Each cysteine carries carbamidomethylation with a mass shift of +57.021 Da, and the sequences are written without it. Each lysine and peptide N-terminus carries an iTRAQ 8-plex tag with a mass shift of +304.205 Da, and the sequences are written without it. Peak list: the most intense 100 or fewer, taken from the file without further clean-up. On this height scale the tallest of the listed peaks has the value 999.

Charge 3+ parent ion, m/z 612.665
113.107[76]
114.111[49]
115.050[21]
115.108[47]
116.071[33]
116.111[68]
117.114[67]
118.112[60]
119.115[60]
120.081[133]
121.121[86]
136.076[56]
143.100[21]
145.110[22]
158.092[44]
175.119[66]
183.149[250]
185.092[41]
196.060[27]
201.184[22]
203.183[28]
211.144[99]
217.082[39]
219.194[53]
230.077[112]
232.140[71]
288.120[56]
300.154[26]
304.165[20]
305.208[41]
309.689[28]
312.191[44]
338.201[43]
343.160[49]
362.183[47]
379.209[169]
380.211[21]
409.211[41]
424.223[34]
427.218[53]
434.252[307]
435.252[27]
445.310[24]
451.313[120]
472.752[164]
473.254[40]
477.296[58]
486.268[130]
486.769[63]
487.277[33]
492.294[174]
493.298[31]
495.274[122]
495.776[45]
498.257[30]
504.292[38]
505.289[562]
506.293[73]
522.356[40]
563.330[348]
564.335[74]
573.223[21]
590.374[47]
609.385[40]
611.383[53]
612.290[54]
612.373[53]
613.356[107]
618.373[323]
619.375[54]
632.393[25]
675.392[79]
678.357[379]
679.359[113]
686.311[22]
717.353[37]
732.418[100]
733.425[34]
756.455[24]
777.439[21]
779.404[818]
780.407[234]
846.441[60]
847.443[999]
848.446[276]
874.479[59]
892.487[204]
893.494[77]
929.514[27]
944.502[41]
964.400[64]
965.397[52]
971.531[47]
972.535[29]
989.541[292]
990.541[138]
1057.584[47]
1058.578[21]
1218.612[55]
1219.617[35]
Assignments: y1 (175.119), y2 (232.140), y3 (379.209), y4 (492.294), y5 (563.330), y6 (678.357), y7 (779.404), y8 (892.487), y9 (989.541), y9^2 (495.274), y12 (1218.612), b1 (434.252), b2 (505.289), b3 (618.373), b4 (675.392), b5 (732.418), b6 (847.443), b7 (944.502), b8 (1057.584), y1-17 (158.092), y3-17 (362.183), y8-18 (874.479), y9-18 (971.531), y9-18^2 (486.268), a2 (477.296), int GG (115.050), int PL-28 (183.149), int PL (211.144), int TD (217.082), int GGD (230.077), int TDA (288.120), int DAL (300.154), int PLT (312.191), int IGGD (343.160), int DPLT (427.218), int PLTDA (498.257), reporter (113.107), reporter (114.111), reporter (115.108), reporter (116.111), reporter (117.114), reporter (118.112), reporter (119.115), reporter (121.121), y3 13C (380.211), b1 13C (435.252), y9-18^2 13C (486.769), y4 13C (493.298), y9^2 13C (495.776), b2 13C (506.293), y5 13C (564.335), b3 13C (619.375), y6 13C (679.359), b5 13C (733.425), y7 13C (780.407), b6 13C (848.446), y8 13C (893.494), y9-18 13C (972.535), y9 13C (990.541), b8 13C (1058.578), y12 13C (1219.617)
Peptide: EAIGGDPLTDALFGR, 0.99
Monoisotopic mass: 1834.9732 Da
Source protein: Uncharacterized protein (PTTT1_LOCUS12423, A0A8J9SS20)
Taxon: Phaeodactylum tricornutum
Order taken from the database: none

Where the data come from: Sample species: Phaeodactylum tricornutum. Recorded for this sample: material: cells. Digestion protease: trypsin. Spectrometer: LTQ Orbitrap Velos.